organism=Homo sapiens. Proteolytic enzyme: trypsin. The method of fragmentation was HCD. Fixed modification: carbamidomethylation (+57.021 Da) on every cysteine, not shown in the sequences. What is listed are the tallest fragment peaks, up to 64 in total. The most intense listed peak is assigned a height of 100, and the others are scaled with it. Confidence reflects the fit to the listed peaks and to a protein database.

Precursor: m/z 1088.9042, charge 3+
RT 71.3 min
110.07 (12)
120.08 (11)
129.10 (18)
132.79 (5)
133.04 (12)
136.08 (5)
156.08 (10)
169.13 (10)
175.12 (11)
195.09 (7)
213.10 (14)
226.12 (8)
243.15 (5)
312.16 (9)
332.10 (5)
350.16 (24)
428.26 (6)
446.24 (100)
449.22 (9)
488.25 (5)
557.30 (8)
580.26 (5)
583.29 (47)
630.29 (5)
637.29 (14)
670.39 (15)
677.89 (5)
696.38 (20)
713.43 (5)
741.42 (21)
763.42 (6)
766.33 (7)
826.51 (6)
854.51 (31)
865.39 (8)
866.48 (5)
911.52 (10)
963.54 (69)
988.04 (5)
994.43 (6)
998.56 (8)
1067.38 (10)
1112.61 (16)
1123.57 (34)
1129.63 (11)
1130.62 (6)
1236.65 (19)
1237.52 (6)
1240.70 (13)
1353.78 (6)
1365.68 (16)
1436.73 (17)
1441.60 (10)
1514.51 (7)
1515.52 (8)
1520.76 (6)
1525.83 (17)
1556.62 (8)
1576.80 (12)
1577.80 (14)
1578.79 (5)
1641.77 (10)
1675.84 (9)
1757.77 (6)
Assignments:
ion	m/z
y(1) +R	175.12
y(4) +PSS	446.24
y(5) +H	583.29
y(6) +L	696.38
y(8) +GL	866.48
y(9) +P	963.54
y(10) +C	1123.57
y(11) +L	1236.65
y(12) +E	1365.68
y(13) +A	1436.73
b(4)	428.26
b(5) +E	557.30
b(6) +L	670.39
b(7) +A	741.42
b(8) +L	854.51
b(9) +G	911.52
b(10) +S	998.56
b(11) +N	1112.61
b(12) +K	1240.70
b(13) +L	1353.78
b(15) +GD	1525.83
b(15)++	763.42
a(7)	713.43
a(8)	826.51
internal NK	243.15
imm(H)	110.07
imm(C(cam))	133.04
Shortlist: {"ASLRELALGSNKLGDVGM[+15.9949]AELCPGLLHPSSR": "very high"}
Molecular formula: C138H234N42O45S2
Intensity explained: 62%
Bond coverage: 21 of 30
Species: Homo sapiens
Order not fixed by the main ion series: A1-R4, G14-D15, V16-M18, G24-L25, P28-S30